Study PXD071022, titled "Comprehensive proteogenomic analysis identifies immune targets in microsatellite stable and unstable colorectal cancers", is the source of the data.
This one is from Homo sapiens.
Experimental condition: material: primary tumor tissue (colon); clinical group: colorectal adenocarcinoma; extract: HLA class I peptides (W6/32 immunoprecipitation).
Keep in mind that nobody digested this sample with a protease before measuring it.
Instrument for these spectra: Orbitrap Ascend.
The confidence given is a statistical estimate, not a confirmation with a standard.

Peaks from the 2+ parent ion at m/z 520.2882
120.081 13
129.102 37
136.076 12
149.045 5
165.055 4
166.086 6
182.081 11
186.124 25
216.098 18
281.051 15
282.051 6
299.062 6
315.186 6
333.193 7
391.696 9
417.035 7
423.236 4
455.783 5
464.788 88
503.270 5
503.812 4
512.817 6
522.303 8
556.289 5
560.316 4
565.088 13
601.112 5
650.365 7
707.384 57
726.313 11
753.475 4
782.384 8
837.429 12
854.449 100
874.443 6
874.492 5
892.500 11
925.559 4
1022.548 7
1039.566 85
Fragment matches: [(120.081, "immonium F"), (166.086, "y1"), (186.124, "b2"), (333.193, "b3"), (423.236, "y3"), (522.303, "y4"), (650.365, "y5"), (707.384, "y6"), (837.429, "y7-NH3"), (854.449, "y7"), (874.492, "b8"), (1039.566, "precursor")]
Ranked matches:
#1 GKFGQVTRF [confident]
Calculated mass: 1038.5611 Da
Species: Homo sapiens
Observed mass: 1038.562 Da